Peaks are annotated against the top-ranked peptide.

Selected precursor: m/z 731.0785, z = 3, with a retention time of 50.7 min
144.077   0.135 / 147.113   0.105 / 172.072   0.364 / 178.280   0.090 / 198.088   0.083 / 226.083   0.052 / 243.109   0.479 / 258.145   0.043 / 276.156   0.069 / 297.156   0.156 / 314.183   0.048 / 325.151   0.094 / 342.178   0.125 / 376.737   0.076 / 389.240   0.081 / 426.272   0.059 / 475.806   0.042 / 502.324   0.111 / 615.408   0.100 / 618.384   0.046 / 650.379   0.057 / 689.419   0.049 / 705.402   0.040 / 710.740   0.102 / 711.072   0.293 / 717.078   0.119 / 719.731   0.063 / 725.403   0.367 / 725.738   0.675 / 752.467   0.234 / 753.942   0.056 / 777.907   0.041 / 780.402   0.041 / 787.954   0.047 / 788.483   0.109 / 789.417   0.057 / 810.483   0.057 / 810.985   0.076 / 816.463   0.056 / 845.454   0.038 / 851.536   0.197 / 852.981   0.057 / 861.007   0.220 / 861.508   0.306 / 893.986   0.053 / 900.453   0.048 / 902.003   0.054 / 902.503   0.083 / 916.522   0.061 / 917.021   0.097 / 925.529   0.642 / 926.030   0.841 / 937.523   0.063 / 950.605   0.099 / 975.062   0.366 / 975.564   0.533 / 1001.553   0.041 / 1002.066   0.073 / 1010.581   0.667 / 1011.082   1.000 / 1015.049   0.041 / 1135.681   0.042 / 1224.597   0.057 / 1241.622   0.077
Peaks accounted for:
y1 +K 147.113
y2 +E 276.156
y3 +L 389.240
y4 +L 502.324
y5 +L 615.408
y6 +H 752.467
y6^2 376.737
y7 +V 851.536
y7^2 426.272
y8 +V 950.605
y8^2 475.806
y10 +GQ 1135.681
y13^2 +RNT 753.942
y14^2 +L 810.483
y15^2 +T 861.007
y16^2 +E 925.529
y17^2 +V 975.062
y17^3 650.379
y18^2 +A 1010.581
b1 +[+43.0058]-Q 172.072
b2 +A 243.109
b3 +V 342.178
b11 1241.622
b15^2 845.454
b16^2 +L 902.003
y2-H2O 258.145
y16-H2O^2 916.522
y16-NH3^2 917.021
y18-NH3^2 1002.066
b2-NH3 226.083
b3-NH3 325.151
b11-NH3 1224.597
b14-NH3^2 780.402
a1 144.077
a3 314.183
precursor-NH3^3 725.403
precursor-NH3^3 iso1 725.738
y14^2 iso1 810.985
y15^2 iso1 861.508
b16^2 iso1 902.503
y16^2 iso1 926.030
y17^2 iso1 975.564
y18^2 iso1 1011.082
Best candidate: [+43.0058]-QAVETLRNTGQVVHLLLEK
Estimated probability: 85%
Next best: none of these [15%]
PTMs: carbamylation on the N-terminus; Molecular formula: C95H163N29O30; Precursor error: +0.7 ppm; Matched intensity: 84%; Bond coverage: 15 of 18; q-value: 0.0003; Measured neutral mass: 2190.214 Da

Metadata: The study's record names Homo sapiens and Mus musculus. Conditions of this sample: genotype: JMJD5 catalytically dead mutant. Cleavage enzyme: trypsin. Run on Orbitrap Fusion Lumos, fragmented with HCD.